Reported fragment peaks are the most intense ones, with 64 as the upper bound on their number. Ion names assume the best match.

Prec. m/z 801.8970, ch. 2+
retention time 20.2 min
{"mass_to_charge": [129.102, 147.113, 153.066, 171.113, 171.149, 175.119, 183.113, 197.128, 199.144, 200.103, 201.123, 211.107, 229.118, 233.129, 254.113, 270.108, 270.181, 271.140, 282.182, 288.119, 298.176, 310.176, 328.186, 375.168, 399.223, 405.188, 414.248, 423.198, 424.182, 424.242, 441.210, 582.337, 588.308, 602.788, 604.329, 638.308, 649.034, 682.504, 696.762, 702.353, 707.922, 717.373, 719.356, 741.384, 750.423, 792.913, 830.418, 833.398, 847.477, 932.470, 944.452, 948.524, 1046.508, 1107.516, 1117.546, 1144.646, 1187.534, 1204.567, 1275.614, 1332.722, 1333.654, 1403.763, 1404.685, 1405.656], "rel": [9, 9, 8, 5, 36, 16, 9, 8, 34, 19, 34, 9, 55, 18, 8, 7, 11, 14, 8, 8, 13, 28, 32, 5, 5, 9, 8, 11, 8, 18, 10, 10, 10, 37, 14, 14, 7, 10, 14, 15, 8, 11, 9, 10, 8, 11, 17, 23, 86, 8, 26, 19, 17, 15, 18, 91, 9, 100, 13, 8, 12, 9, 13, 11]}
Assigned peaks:
175.119  y1
588.308  y5
702.353  y6
830.418  y7
944.452  y8
1107.516  y9
1204.567  y10
602.788  y10++
1275.614  y11
638.308  y11++
229.118  b2
328.186  b3
399.223  b4
1187.534  y10-NH3
211.107  b2-H2O
310.176  b3-H2O
201.123  a2
270.181  int VVA
375.168  int PYN
Assignment: EVVAPYNQNGEQVR
Confidence in the match: very high, 99%
Other candidates: nothing close
Modifications: none
Formula: C68H107N21O24
Calculated monoisotopic mass: 1601.7798 Da
Precursor mass error: -0.2 ppm
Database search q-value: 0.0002
Order not shown by the fragments: E1-V2, G10-V13

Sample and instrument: The peptides come from proteins digested with trypsin. Which instrument? Q Exactive.